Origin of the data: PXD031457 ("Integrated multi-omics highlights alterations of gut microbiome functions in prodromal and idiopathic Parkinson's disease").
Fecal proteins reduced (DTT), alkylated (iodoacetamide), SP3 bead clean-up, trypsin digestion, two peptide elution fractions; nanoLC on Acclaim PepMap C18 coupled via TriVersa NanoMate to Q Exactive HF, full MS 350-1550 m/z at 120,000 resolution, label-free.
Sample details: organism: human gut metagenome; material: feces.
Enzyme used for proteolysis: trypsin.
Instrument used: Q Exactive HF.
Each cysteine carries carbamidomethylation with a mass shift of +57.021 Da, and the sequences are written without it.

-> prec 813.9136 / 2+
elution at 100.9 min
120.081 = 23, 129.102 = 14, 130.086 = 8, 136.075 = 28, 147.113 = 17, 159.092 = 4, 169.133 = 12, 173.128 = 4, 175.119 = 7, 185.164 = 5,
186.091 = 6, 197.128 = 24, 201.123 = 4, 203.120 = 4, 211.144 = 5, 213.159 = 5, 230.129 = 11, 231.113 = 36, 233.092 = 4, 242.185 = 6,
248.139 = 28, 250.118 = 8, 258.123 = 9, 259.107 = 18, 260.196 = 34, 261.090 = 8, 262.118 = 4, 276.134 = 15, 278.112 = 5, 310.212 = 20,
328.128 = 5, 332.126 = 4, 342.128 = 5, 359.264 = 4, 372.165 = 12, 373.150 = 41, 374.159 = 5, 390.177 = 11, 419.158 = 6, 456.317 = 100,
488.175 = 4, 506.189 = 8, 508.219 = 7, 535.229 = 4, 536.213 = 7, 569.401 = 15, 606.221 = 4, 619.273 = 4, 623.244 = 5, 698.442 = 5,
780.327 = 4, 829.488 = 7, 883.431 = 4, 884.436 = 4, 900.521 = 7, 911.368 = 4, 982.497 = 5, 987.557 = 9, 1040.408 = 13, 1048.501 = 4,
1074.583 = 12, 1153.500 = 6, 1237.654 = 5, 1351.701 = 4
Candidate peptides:
1. QFNYSSAMEIPVLK (confident, 99%)
Modified residues: none
Molecular formula: C74H115N17O22S
Monoisotopic mass: 1625.8123 Da
Explained intensity: 81%
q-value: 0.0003
Observed mass: 1625.813 Da
Residues whose order the peaks leave open: Q1-F2
Peaks accounted for: [(120.081, "imm. F"), (129.102, "y1-H2O"), (130.086, "y1-NH3"), (136.075, "imm. Y"), (147.113, "y1"), (169.133, "internal PV-CO"), (185.164, "internal VL-CO"), (197.128, "internal PV"), (211.144, "internal IP"), (213.159, "internal VL"), (242.185, "y2-H2O"), (248.139, "a2"), (250.118, "internal NY-CO"), (258.123, "b2-H2O"), (259.107, "b2-NH3"), (260.196, "y2"), (261.090, "internal ME"), (262.118, "internal FN"), (276.134, "b2"), (278.112, "internal NY"), (310.212, "internal IPV"), (332.126, "internal AME"), (359.264, "y3"), (372.165, "b3-H2O"), (373.150, "b3-NH3"), (390.177, "b3"), (419.158, "internal SAME"), (456.317, "y4"), (535.229, "b4-H2O"), (536.213, "b4-NH3"), (569.401, "y5"), (623.244, "b5-NH3"), (698.442, "y6"), (780.327, "b7-H2O"), (829.488, "y7"), (900.521, "y8"), (911.368, "b8-H2O"), (987.557, "y9"), (1040.408, "b9-H2O"), (1074.583, "y10"), (1153.500, "b10-H2O"), (1237.654, "y11"), (1351.701, "y12")]